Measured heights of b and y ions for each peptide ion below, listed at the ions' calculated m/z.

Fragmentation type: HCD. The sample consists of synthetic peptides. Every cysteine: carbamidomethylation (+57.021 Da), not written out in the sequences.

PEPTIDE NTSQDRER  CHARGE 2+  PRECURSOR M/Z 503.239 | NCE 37
175.119 100 y1
216.098 57 b2
288.148 5 y4²⁺
303.130 2 b3
304.162 33 y2
352.178 8 y5²⁺
395.694 27 y6²⁺
446.218 38 y7²⁺
460.263 36 y3
546.215 6 b5
575.290 4 y4
702.317 12 b6
703.348 6 y5
790.380 12 y6
831.359 23 b7
891.428 2 y7

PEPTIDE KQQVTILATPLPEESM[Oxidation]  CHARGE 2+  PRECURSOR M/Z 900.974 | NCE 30
166.053 11 y1
253.085 20 y2
257.161 1 b2
382.128 5 y3
385.219 2 b3
484.288 6 b4
511.170 1 y4
585.336 4 b5
608.223 100 y5
698.420 13 b6
721.307 3 y6
811.504 12 b7
818.360 28 y7
882.541 16 b8
919.408 12 y8
983.588 23 b9
990.445 2 y9
1080.641 2 b10
1103.529 2 y10
1193.725 21 b11

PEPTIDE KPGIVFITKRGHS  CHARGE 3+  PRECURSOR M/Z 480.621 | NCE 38
106.050 14 y1
226.155 12 b2
243.109 9 y2
283.176 3 b3
300.130 6 y3
343.191 8 y6²⁺
396.261 8 b4
399.733 11 y7²⁺
456.231 17 y4
473.267 30 y8²⁺
495.329 16 b5
522.801 27 y9²⁺
579.343 6 y10²⁺
584.326 31 y5
607.854 22 y11²⁺
642.397 17 b6
656.380 30 y12²⁺
685.374 100 y6
798.458 66 y7
945.526 94 y8
1044.595 42 y9
1157.679 3 y10
1214.700 11 y11

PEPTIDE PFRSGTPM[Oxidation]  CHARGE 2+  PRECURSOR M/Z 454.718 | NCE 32
166.053 33 y1
245.128 3 b2
263.106 100 y2
323.669 6 b6²⁺
364.154 1 y3
372.195 6 b7²⁺
401.230 9 b3
488.262 2 b4
545.283 9 b5
646.331 74 b6
664.308 6 y6
743.383 1 b7
811.377 12 y7

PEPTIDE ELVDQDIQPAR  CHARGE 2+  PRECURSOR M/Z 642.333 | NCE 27
175.119 8 y1
243.134 55 b2
246.156 2 y2
342.202 9 b3
343.209 100 y3
414.222 6 y7²⁺
457.229 4 b4
471.267 42 y4
471.736 4 y8²⁺
521.270 8 y9²⁺
577.812 3 y10²⁺
584.352 28 y5
585.288 2 b5
699.378 41 y6
813.399 5 b7
827.437 24 y7
941.457 5 b8
942.464 89 y8
1041.532 35 y9

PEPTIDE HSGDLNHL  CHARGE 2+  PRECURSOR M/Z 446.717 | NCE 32
132.102 4 y1
225.098 56 b2
269.161 60 y2
381.170 19 b7²⁺
383.204 11 y3
397.147 24 b4
496.288 10 y4
510.231 18 b5
624.274 100 b6
668.336 14 y6
755.368 36 y7
761.333 3 b7

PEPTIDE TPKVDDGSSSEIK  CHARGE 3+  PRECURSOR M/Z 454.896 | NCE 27
147.113 39 y1
199.108 11 b2
260.197 39 y2
271.153 6 b5²⁺
282.155 11 y5²⁺
325.671 10 y6²⁺
328.666 12 b6²⁺
354.182 4 y7²⁺
357.177 17 b7²⁺
389.239 8 y3
400.693 7 b8²⁺
476.271 50 y4
541.298 17 b5
563.304 100 y5
582.791 21 y11²⁺
631.317 36 y12²⁺
650.336 40 y6
656.325 15 b6
707.357 15 y7
713.346 32 b7
800.378 7 b8
822.384 6 y8
937.411 4 y9
1036.479 8 y10

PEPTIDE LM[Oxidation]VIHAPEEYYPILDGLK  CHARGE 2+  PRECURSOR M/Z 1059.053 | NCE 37
147.113 28 y1
260.197 8 y2
261.127 100 b2
317.218 49 y3
360.195 81 b3
432.245 29 y4
473.279 13 b4
518.760 5 b9²⁺
545.329 33 y5
600.292 4 b10²⁺
610.338 26 b5
658.413 3 y6
681.375 24 b6
730.350 2 b12²⁺
755.466 82 y7
907.471 2 b8
918.529 14 y8
1036.513 7 b9
1081.593 6 y9
1199.577 9 b10
1210.635 4 y10
1339.678 2 y11
1362.640 6 b11
1436.731 23 y12
1507.768 7 y13
1644.827 3 y14

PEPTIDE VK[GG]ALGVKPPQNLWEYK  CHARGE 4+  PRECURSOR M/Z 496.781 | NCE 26
147.113 8 y1
263.671 2 b4²⁺
303.196 1 b8³⁺
310.176 24 y2
313.153 4 y4²⁺
341.716 2 b6²⁺
342.214 8 b2
369.695 4 y5²⁺
378.233 5 b10³⁺
405.763 2 b7²⁺
413.251 12 b3
416.247 8 b11³⁺
439.219 14 y3
453.942 2 b12³⁺
454.290 11 b8²⁺
502.816 12 b9²⁺
515.968 2 b13³⁺
526.335 8 b4
566.846 42 b10²⁺
583.356 14 b5
587.798 12 y9²⁺
623.867 72 b11²⁺
625.298 100 y4
629.016 2 y15³⁺
651.846 13 y10²⁺
680.409 7 b12²⁺
682.425 12 b6
729.891 30 y12²⁺
738.382 15 y5
786.433 4 y13²⁺
810.520 2 b7
821.951 2 y14²⁺
852.425 24 y6
1174.589 10 y9

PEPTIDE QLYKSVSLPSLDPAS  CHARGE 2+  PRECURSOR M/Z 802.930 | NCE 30
177.087 3 y2
242.150 6 b2
274.140 100 y3
389.167 20 y4
405.213 6 b3
533.308 3 b4
552.308 2 b10²⁺
620.340 3 b5
686.336 39 y7
719.409 6 b6
750.409 4 b14²⁺
799.420 4 y8
806.441 5 b7
919.525 28 b8
1200.647 2 y12
1331.721 19 b12